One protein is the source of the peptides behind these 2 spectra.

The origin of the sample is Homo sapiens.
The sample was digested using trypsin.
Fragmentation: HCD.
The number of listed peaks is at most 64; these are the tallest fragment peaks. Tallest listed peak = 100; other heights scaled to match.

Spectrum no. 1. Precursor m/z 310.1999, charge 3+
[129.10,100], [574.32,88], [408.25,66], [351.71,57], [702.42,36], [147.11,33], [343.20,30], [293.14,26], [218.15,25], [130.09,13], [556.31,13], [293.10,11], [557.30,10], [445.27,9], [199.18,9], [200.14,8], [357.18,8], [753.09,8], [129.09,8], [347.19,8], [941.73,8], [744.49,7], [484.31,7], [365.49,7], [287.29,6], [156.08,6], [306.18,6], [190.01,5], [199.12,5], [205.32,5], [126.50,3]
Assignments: 147.11 is y1 | 218.15 is y2 | 445.27 is y4 | 574.32 is y5 | 702.42 is y6 | 351.71 is y6^2 | 408.25 is y7^2 | 484.31 is b4 | 129.10 is y1-H2O | 130.09 is y1-NH3 | 200.14 is y2-H2O | 556.31 is y5-H2O | 557.30 is y5-NH3 | 343.20 is y6-NH3^2 | 199.18 is a2 | 357.18 is ENL internal
Candidate: LLKENLAK
Est. probability: 99%
Lower-ranked matches: n/a

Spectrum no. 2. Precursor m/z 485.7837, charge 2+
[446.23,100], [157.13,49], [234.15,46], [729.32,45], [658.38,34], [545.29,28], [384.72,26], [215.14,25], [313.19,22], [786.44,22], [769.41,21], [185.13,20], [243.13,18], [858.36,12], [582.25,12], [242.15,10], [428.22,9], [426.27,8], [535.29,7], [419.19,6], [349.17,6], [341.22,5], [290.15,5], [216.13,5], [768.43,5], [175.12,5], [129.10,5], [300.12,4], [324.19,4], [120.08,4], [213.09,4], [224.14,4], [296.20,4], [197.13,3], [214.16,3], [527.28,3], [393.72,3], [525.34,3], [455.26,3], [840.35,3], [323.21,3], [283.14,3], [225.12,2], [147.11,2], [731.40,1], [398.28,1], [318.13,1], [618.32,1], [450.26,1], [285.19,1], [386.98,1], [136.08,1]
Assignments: 147.11 is y1 | 234.15 is y2 | 349.17 is y3 | 446.23 is y4 | 545.29 is y5 | 658.38 is y6 | 786.44 is y7 | 393.72 is y7^2 | 450.26 is y8^2 | 185.13 is b2 | 313.19 is b3 | 426.27 is b4 | 525.34 is b5 | 129.10 is y1-H2O | 216.13 is y2-H2O | 428.22 is y4-H2O | 527.28 is y5-H2O | 768.43 is y7-H2O | 769.41 is y7-NH3 | 384.72 is y7-H2O^2 | 157.13 is a2 | 285.19 is a3 | 398.28 is a4 | 197.13 is VP internal | 213.09 is PD internal | 214.16 is LQ-CO internal | 242.15 is LQ internal | 300.12 is PDS internal | 341.22 is QLV internal
Candidate: ALQLVPDSK
Est. probability: 99%
Lower-ranked matches: n/a

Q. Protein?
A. Protein O-mannosyl-transferase TMTC1 (TMTC1, Q8IUR5).

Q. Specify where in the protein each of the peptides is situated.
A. ALQLVPDSK (849-857), LLKENLAK (858-865).

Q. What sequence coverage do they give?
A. Coverage = 17/882 residues = 2%.